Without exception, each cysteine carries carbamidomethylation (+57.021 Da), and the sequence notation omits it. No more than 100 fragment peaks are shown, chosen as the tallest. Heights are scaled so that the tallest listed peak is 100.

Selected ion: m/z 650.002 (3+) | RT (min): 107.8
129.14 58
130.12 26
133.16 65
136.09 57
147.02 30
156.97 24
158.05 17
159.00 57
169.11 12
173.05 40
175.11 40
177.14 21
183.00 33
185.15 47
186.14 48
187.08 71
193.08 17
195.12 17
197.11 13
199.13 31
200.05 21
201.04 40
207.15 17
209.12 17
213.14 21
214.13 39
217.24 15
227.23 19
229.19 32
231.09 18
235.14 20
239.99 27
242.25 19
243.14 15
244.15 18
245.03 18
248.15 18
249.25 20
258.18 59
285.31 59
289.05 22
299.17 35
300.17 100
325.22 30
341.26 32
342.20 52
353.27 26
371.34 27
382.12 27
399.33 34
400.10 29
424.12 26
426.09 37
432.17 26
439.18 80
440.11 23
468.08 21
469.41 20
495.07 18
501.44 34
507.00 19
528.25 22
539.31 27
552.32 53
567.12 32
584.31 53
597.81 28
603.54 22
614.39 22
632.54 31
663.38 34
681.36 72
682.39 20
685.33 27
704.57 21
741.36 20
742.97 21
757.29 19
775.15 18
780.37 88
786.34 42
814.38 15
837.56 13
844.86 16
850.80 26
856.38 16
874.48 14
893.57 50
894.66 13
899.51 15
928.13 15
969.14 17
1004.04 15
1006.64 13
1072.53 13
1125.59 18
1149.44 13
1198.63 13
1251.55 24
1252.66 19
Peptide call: DALVNAIDDQLVELYEK
Conf.: 99%
Mods: none; Elemental formula: C86H138N20O31; Calculated mass: 1946.9837 Da; Source protein: Uncharacterized protein (MSMEG_4306, A0R095); Position in protein: 171-187; Order taken from the database: D1-A2, N5-A6, D8-Q10, Y15-E16
Assigned peaks:
* 129.14 = y1-H2O
* 136.09 = immonium Y
* 147.02 = y1
* 159.00 = a2
* 169.11 = b2-H2O
* 187.08 = b2
* 300.17 = b3
* 341.26 = y5 2+
* 399.33 = b4
* 439.18 = y3
* 440.11 = y3 isotope
* 528.25 = b10 2+
* 552.32 = y4
* 584.31 = b6
* 681.36 = y5
* 682.39 = y5 isotope
* 780.37 = y6
* 893.57 = y7
* 894.66 = y7 isotope
* 1251.55 = y10
* 1252.66 = y10 isotope

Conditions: Taxon: Mycolicibacterium smegmatis. Protein digestion was performed with trypsin. The spectra were recorded on Orbitrap Fusion. Fragment masses are of low resolution, good to about 0.5 m/z.